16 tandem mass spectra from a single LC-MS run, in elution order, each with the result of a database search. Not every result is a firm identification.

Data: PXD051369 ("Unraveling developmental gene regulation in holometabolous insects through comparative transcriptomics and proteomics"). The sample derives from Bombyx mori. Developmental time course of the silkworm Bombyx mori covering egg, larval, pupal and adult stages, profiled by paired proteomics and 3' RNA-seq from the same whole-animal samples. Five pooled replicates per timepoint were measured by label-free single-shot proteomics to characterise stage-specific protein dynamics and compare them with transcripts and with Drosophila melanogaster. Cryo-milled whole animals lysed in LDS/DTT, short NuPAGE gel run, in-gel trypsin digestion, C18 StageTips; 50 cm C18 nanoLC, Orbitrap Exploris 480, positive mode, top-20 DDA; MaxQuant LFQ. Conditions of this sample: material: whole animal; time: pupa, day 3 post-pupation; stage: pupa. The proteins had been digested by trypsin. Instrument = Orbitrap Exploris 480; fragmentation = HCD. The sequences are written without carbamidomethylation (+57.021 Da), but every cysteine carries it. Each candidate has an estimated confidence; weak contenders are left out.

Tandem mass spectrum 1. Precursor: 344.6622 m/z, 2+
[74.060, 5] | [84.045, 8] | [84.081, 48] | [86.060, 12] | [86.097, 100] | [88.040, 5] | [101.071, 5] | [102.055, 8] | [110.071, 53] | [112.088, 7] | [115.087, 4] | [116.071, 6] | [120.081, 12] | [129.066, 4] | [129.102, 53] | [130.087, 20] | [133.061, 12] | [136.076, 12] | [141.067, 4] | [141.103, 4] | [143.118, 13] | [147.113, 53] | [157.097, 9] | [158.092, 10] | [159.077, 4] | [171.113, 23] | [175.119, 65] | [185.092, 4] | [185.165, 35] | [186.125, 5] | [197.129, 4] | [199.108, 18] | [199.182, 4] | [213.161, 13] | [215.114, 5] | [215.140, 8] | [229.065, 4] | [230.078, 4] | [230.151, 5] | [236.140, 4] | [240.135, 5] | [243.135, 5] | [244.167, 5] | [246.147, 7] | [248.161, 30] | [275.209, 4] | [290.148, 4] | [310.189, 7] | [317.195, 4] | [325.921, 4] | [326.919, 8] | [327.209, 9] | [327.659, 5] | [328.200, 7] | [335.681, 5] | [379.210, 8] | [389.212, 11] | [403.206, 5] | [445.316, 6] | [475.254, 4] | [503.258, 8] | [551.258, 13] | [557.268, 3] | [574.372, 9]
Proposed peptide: not identified

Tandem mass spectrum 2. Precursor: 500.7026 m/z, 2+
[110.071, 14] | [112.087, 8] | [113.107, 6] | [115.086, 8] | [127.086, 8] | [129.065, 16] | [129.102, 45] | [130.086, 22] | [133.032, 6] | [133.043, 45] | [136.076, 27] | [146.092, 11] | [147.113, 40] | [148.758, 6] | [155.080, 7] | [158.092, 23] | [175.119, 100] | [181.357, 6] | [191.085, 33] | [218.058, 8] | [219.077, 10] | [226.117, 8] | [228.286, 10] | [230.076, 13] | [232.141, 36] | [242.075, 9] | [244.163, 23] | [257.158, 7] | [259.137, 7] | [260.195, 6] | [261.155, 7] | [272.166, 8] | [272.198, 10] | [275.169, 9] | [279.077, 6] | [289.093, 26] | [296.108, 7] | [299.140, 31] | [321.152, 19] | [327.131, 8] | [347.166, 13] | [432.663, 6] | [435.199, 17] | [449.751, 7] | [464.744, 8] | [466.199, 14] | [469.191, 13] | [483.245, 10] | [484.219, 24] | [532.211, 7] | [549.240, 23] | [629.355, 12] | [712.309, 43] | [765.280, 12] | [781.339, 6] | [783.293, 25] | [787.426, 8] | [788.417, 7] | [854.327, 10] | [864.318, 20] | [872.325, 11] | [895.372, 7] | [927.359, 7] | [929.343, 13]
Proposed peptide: AGCYNCQK, firm
Interpreted peaks: 133.043 C(cam) immonium, 129.102 y1-H2O, 712.309 y5, 147.113 y1, 136.076 Y immonium, 289.093 b3, 549.240 y4, 130.086 y1-NH3, 435.199 y3, 129.065 b2, 929.343 y7, 872.325 y6, 275.169 y2, 257.158 y2-H2O, 532.211 y4-NH3

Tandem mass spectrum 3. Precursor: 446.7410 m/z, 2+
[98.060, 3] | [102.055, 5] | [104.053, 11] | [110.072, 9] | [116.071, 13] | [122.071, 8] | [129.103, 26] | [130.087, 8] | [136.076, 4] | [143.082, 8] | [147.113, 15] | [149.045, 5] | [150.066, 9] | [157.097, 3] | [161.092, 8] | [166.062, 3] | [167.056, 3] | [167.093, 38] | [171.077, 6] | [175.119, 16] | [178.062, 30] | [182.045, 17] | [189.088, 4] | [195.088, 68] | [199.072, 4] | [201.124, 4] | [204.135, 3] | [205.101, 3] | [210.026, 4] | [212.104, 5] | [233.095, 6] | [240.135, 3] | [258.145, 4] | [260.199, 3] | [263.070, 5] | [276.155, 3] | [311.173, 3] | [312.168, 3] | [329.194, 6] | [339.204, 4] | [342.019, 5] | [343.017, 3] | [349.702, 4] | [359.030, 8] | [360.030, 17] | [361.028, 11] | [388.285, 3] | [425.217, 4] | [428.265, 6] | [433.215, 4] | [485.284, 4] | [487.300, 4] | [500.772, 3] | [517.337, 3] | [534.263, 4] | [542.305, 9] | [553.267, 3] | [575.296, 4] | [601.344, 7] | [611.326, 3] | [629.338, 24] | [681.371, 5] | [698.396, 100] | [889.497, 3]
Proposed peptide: GHPNVNVR, fair
Interpreted peaks: 698.396 y6, 195.088 b2, 167.093 a2, 175.119 y1, 110.072 H immonium, 601.344 y5, 681.371 y6-NH3, 425.217 PNVN internal, 487.300 y4, 349.702 y6++, 311.173 PNV internal

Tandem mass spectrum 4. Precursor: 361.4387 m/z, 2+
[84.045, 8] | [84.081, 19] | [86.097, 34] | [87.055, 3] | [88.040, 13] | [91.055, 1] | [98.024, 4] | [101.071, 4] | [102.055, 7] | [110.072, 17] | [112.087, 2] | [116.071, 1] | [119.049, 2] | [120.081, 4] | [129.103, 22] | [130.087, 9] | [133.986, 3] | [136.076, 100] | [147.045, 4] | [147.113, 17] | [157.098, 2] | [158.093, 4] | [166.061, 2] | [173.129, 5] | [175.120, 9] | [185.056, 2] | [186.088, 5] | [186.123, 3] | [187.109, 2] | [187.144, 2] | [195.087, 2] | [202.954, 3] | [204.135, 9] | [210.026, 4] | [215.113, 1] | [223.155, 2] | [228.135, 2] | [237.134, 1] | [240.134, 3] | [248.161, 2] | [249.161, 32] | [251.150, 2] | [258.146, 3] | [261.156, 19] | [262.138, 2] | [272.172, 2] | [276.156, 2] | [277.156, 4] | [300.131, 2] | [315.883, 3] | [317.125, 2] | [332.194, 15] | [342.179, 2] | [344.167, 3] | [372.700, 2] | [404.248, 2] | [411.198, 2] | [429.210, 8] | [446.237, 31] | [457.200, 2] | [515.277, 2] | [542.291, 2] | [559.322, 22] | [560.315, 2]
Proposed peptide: unassigned

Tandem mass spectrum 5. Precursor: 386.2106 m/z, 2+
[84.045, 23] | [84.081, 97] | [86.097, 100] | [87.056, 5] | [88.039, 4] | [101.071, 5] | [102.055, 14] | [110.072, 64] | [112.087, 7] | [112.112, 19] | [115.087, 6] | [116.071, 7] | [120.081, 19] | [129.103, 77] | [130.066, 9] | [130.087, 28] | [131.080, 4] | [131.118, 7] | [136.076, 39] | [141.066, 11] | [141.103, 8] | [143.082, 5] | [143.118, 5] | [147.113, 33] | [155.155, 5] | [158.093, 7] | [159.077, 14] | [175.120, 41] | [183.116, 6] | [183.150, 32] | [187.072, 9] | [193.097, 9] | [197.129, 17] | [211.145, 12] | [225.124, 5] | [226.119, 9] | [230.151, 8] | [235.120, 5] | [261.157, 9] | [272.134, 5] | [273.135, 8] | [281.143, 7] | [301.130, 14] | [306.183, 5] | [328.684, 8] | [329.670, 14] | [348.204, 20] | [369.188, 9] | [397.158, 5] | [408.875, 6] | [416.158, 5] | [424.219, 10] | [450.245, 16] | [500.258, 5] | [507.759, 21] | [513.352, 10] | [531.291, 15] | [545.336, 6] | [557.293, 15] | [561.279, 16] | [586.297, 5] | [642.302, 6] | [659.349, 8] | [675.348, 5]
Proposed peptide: unassigned

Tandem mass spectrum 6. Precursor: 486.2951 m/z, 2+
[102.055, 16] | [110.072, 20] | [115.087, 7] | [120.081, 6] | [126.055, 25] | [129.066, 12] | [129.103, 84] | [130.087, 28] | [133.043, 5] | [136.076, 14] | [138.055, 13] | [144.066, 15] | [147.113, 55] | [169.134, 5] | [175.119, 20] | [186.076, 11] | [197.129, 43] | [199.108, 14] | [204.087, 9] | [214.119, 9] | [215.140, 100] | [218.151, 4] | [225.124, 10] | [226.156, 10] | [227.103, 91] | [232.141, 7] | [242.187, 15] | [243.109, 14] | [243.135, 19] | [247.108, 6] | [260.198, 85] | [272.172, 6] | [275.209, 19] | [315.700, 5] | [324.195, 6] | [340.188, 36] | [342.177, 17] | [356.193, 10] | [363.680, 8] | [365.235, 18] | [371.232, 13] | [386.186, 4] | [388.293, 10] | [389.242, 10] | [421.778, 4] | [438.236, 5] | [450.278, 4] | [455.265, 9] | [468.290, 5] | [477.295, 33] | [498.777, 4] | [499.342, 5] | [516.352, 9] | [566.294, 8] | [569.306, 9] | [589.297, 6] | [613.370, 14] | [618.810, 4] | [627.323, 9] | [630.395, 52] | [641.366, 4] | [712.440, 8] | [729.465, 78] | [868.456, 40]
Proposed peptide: EIVNQLKK, good
Interpreted peaks: 215.140 a2, 129.103 y1-H2O, 729.465 y6, 147.113 y1, 630.395 y5, 477.295 precursor-H2O++, 130.087 y1-NH3, 243.135 b2, 275.209 y2, 365.235 y6++, 342.177 VNQ internal, 102.055 a1, 613.370 y5-NH3, 225.124 b2-H2O, 388.293 y3, 356.193 NQL internal, 516.352 y4, 455.265 IVNQ internal, 712.440 y6-NH3, 566.294 b5-H2O, 324.195 b3-H2O, 438.236 b4-H2O, 315.700 y5++, 421.778 y7++

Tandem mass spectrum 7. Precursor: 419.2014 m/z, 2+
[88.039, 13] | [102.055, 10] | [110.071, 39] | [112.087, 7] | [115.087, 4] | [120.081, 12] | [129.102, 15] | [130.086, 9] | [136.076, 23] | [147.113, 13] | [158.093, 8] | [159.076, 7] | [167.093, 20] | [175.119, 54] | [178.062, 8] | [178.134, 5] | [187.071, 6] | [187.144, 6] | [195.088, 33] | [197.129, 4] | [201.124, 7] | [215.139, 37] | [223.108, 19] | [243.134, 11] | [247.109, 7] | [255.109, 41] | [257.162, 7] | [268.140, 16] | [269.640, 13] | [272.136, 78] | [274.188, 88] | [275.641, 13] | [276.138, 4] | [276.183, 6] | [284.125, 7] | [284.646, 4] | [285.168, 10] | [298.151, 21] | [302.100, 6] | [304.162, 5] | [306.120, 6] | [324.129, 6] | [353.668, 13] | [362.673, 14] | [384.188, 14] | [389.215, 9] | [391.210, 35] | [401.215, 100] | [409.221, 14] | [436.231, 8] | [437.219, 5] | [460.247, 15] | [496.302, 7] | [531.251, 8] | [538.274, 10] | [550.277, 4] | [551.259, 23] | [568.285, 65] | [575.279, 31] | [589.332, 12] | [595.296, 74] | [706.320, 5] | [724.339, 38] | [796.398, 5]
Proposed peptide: not identified

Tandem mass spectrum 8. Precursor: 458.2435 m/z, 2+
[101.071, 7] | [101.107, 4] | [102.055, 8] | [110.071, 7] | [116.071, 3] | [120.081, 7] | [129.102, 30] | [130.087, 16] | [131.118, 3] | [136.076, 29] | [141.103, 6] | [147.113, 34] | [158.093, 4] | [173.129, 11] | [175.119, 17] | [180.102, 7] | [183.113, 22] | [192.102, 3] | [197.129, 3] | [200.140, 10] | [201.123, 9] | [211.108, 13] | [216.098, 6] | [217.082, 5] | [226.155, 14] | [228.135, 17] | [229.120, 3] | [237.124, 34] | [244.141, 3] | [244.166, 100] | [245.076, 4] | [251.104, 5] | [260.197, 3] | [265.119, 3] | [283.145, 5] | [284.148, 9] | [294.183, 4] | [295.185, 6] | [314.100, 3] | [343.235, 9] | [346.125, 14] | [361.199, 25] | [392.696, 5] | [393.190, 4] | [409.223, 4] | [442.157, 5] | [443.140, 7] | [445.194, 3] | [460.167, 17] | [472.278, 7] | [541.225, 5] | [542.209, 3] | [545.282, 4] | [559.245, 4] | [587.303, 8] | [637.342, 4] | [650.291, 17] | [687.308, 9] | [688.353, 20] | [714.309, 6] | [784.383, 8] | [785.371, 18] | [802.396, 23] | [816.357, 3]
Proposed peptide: LNTDEVPK, good; INTDLDPK, speculative
More than one sequence is compatible with the scan.
Interpreted peaks for the leading candidate: 244.166 y2, 147.113 y1, 129.102 y1-H2O, 802.396 y7, 688.353 y6, 785.371 y7-NH3, 228.135 b2, 460.167 NTDE internal, 130.087 y1-NH3, 226.155 y2-H2O, 346.125 TDE internal, 211.108 b2-NH3, 200.140 a2, 201.123 EV-CO internal, 343.235 y3, 784.383 y7-H2O, 587.303 y5, 102.055 E immonium, 472.278 y4, 216.098 NT internal, 392.696 y7-H2O++, 217.082 TD internal, 393.190 y7-NH3++, 245.076 DE internal, 101.107 K immonium, 229.120 EV internal, 445.194 TDEV internal, 197.129 VP internal

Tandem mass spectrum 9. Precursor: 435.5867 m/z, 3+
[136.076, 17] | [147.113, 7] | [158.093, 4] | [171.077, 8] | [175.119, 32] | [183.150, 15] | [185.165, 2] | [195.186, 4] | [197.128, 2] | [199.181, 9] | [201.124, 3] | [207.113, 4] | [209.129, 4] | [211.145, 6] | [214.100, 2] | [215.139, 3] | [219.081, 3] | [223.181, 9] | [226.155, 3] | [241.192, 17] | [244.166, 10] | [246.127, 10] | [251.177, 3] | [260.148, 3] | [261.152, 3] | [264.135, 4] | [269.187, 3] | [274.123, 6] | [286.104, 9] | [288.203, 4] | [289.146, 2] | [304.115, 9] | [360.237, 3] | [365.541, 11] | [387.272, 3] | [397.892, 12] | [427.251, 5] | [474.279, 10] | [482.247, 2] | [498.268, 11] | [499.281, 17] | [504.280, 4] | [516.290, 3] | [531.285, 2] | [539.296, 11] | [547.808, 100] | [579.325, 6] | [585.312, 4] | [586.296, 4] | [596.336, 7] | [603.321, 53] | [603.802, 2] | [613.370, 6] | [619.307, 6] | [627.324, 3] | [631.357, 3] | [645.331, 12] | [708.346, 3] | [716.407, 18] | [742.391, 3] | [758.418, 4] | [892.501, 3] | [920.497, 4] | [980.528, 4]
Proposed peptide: LPPGGNRPELVR, firm
Interpreted peaks: 547.808 y10++, 175.119 y1, 499.281 y9++, 183.150 a2, 397.892 y11+++, 539.296 y10-NH3++, 365.541 y10+++, 596.336 y11++, 211.145 b2, 613.370 y5, 980.528 y9-NH3, 158.093 y1-NH3, 516.290 b10++, 387.272 y3, 482.247 PGGNR internal

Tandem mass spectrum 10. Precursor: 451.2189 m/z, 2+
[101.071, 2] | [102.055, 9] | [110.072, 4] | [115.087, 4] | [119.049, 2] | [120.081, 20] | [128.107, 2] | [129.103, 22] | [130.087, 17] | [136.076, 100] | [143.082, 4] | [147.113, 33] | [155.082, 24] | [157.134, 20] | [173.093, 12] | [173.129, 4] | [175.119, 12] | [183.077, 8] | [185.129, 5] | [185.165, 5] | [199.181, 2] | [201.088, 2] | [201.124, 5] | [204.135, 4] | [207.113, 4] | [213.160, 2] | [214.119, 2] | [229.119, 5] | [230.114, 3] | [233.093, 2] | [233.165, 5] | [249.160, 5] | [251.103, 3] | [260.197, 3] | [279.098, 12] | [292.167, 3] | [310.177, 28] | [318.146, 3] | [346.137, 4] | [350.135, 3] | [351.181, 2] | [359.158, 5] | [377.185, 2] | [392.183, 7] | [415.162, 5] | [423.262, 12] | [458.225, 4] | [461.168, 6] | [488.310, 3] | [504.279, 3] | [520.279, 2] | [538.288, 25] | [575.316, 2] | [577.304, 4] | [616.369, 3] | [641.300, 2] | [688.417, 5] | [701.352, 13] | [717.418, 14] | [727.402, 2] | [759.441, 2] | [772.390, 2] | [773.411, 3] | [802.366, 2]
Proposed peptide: EAYDLYK, firm
Interpreted peaks: 136.076 Y immonium, 147.113 y1, 310.177 y2, 538.288 y4, 129.103 y1-H2O, 130.087 y1-NH3, 701.352 y5, 279.098 YD internal, 423.262 y3, 173.093 a2, 102.055 a1, 183.077 b2-H2O, 392.183 YDL internal, 461.168 b4-H2O, 201.124 DL-CO internal, 229.119 DL internal, 346.137 b3-H2O, 292.167 y2-H2O, 350.135 AYD internal, 251.103 YD-CO internal, 772.390 y6, 520.279 y4-H2O, 201.088 b2, 351.181 y5++

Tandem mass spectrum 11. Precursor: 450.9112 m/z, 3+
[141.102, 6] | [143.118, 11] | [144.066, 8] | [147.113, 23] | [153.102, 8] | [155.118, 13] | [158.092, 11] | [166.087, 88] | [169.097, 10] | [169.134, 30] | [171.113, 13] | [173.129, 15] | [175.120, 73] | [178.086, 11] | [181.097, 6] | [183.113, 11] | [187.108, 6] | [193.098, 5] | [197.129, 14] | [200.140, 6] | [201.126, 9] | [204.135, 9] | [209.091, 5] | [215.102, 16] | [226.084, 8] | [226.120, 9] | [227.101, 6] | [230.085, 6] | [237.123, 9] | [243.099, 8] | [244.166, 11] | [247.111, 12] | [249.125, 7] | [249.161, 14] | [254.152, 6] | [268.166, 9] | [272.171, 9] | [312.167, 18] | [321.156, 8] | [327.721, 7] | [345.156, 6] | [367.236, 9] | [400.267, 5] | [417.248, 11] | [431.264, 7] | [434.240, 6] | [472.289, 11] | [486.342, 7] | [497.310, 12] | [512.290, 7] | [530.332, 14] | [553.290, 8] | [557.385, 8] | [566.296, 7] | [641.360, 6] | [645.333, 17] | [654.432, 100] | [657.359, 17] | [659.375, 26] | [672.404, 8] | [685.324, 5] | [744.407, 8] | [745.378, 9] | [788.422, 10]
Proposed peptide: not identified

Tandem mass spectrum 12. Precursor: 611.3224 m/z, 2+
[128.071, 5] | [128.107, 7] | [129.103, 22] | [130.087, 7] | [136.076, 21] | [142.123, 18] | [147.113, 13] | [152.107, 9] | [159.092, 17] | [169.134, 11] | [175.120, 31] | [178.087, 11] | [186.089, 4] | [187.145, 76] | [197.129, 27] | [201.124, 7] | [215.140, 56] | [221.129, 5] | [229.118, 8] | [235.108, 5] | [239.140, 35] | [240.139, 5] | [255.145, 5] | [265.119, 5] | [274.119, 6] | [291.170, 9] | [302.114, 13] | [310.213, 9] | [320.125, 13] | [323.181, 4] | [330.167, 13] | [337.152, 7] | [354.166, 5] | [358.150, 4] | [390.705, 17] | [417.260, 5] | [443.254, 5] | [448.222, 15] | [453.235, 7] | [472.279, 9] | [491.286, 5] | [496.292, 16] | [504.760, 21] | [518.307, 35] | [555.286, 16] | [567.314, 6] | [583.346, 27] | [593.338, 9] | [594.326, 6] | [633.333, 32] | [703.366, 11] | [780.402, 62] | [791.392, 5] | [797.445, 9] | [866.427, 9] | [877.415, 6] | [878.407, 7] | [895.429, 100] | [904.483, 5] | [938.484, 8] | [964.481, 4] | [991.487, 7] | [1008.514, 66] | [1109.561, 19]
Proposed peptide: unidentified

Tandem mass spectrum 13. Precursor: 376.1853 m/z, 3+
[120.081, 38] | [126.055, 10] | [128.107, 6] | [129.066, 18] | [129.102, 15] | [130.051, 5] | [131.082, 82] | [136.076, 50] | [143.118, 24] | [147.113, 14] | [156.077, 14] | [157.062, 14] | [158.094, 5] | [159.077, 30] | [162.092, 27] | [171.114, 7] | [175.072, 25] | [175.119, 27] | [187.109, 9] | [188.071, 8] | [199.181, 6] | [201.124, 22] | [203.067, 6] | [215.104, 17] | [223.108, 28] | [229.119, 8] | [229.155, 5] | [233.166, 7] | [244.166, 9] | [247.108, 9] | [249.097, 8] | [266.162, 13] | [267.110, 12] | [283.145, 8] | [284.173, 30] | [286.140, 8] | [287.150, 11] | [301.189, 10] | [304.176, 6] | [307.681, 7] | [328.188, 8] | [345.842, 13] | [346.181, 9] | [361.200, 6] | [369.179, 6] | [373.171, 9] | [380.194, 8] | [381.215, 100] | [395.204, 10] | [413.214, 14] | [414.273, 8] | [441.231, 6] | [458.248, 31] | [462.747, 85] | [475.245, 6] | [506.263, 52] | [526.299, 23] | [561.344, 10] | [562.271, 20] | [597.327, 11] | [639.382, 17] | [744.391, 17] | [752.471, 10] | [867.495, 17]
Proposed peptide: no peptide assigned

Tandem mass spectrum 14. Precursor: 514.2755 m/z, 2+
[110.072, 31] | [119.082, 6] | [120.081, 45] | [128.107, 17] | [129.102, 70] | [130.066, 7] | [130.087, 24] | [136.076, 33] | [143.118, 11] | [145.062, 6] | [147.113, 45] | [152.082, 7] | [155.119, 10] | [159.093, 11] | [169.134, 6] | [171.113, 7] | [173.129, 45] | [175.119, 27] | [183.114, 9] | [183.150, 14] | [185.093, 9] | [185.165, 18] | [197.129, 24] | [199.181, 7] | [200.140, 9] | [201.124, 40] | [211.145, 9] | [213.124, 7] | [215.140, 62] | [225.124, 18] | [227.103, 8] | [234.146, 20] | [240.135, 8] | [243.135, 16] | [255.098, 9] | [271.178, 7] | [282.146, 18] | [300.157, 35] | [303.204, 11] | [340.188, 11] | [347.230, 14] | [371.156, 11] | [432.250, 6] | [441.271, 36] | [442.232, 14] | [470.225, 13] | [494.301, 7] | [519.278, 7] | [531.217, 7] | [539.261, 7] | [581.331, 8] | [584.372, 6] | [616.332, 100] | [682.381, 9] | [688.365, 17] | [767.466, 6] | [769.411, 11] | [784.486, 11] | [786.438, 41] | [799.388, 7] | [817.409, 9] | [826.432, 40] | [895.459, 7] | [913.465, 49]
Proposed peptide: no peptide assigned

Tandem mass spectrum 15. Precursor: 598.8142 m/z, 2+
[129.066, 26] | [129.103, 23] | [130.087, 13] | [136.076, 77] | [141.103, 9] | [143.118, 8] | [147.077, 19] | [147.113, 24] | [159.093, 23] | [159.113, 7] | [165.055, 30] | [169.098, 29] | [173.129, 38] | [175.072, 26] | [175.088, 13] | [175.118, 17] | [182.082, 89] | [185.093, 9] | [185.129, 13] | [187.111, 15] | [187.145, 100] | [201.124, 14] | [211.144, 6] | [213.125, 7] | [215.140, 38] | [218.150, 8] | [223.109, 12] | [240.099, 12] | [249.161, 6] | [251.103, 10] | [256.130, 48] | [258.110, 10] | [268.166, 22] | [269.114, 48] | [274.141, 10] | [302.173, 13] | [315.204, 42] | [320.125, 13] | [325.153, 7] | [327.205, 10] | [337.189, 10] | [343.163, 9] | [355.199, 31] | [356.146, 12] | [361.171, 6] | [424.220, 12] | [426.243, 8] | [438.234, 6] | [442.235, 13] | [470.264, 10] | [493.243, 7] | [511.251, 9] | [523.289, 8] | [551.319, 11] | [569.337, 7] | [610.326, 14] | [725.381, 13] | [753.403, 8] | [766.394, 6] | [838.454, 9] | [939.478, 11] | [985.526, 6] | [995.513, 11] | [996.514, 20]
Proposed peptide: no confident match

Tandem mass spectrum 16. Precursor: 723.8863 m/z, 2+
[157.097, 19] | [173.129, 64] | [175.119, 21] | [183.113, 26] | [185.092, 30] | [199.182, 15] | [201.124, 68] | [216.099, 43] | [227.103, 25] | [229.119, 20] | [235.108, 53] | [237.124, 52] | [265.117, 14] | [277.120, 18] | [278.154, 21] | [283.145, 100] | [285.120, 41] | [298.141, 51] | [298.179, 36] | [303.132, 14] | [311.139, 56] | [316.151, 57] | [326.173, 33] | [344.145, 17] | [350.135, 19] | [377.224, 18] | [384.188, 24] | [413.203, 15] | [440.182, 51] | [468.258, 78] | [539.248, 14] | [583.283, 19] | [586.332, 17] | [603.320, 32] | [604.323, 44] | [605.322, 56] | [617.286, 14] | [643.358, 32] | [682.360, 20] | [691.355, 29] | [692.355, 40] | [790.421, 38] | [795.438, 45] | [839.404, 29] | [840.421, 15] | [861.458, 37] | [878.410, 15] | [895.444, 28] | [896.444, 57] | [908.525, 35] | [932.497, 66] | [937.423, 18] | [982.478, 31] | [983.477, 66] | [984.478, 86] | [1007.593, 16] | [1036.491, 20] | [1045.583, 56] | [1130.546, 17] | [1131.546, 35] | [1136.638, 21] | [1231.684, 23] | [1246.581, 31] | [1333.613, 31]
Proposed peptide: SQSVIAAFGPLNSR, good
Interpreted peaks: 932.497 y9, 1045.583 y10, 216.099 b2, 285.120 b3-H2O, 790.421 y7, 861.458 b9, 643.358 y6, 384.188 b4-H2O, 1231.684 y12, 175.119 y1, 586.332 y5, 303.132 b3